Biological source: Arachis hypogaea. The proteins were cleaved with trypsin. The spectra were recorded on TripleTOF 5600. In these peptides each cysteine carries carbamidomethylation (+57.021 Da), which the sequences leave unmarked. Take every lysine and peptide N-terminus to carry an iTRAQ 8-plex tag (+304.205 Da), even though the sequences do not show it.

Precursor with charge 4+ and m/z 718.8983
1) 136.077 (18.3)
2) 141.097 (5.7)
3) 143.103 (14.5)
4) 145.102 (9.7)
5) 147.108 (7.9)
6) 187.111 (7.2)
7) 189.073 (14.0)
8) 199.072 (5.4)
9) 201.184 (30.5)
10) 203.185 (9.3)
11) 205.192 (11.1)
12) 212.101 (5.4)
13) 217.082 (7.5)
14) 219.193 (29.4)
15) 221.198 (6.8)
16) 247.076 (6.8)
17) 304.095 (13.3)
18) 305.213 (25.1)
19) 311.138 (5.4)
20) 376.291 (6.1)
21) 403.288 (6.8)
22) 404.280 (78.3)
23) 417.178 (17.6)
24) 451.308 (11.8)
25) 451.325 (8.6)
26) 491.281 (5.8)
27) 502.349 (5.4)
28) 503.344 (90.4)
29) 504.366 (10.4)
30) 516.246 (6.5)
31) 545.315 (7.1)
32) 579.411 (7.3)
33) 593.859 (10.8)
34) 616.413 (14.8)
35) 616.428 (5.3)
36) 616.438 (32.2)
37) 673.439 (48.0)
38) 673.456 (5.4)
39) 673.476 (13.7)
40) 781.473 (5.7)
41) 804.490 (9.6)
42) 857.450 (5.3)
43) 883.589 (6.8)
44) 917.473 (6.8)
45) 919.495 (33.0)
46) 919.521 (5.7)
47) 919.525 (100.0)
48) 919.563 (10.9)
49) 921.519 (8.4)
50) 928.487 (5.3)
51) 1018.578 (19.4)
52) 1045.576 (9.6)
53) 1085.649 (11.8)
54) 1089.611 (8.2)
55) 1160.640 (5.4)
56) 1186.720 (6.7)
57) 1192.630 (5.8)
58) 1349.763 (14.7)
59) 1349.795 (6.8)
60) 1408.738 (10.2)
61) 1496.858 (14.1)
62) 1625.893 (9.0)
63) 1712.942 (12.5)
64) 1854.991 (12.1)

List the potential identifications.
VVIGMDVAASEFYTSDKK
ID confidence: secure

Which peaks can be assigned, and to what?
136.08 [imm(Y)] | 304.10 [int(GMD)] | 305.21 [tag ion] | 376.29 [a1] | 404.28 [b1] | 417.18 [int(IGMD)] | 451.33 [y1] | 503.34 [b2] | 593.86 [y5^2] | 616.44 [b3] | 673.46 [b4] | 804.49 [b5] | 919.50 [y11-NH3^2] | 919.52 [b6] | 1018.58 [b7] | 1089.61 [b8] | 1186.72 [y5] | 1349.80 [y6] | 1496.86 [y7] | 1625.89 [y8] | 1712.94 [y9] | 1854.99 [y11]